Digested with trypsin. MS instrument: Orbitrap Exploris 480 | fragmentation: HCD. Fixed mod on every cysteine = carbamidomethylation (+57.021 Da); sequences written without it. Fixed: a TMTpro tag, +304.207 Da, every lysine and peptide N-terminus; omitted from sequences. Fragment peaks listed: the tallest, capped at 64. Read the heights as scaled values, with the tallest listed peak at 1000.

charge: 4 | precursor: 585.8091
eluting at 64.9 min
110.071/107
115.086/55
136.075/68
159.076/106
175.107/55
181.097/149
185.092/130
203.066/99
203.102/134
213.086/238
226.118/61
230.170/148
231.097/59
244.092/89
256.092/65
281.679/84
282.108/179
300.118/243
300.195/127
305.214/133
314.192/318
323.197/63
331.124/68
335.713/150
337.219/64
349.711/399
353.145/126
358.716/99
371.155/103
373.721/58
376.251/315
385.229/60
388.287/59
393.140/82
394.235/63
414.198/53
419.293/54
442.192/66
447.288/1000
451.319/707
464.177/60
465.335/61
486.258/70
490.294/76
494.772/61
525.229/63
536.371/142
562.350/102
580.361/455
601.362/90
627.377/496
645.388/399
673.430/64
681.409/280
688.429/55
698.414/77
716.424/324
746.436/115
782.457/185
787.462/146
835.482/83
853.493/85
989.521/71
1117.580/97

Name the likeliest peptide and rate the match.
AAPTAASDQPDSAATTEK - secure, 99%

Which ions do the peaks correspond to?
* 447.288 = b2
* 451.319 = y1
* 627.377 = b4-18
* 580.361 = y2
* 645.388 = b4
* 716.424 = b5
* 376.251 = b1
* 681.409 = y3
* 300.118 = int. PDS
* 213.086 = int. PD
* 782.457 = y4
* 282.108 = int. PDS-18
* 787.462 = b6
* 203.102 = int. TT
* 305.214 = whole tag
* 185.092 = int. PD-28
* 159.076 = int. AS
* 371.155 = int. PDSA
* 562.350 = y2-18
* 203.066 = int. SD
* 1117.580 = b9
* 244.092 = int. DQ
* 853.493 = y5
* 281.679 = y2-18^2+
* 835.482 = y5-18
* 698.414 = b5-18
* 989.521 = b8
* 331.124 = int. SDQ
* 442.192 = int. PDSAA
* 226.118 = int. QP
* 231.097 = int. TE
* 175.107 = int. TT-28
* 688.429 = a5
* 419.293 = a2

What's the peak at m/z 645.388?
The peak at m/z 645.388 belongs to b4, i.e. the first 4 residues (AAPT), charge 1+.